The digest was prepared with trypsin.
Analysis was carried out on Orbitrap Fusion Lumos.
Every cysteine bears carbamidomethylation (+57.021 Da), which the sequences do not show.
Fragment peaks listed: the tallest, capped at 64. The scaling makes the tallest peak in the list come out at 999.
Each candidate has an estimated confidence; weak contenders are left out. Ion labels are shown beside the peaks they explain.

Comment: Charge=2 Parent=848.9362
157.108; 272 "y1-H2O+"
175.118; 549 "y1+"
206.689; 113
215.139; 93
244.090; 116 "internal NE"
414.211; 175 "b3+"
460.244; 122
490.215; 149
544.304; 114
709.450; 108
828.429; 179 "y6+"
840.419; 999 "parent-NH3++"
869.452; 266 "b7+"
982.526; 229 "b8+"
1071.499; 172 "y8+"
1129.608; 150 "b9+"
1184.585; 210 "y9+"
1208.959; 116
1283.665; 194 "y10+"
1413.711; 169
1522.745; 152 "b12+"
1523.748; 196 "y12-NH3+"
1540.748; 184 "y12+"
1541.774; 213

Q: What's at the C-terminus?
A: Residue: arginine (R).

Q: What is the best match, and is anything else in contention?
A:
* RQEVINELFYTER	0.99

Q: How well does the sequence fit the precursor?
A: By calculation the m/z is 848.9363, which means an error of -0.1 ppm.

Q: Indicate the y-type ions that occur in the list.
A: y1, y6, y8, y9, y10 and y12.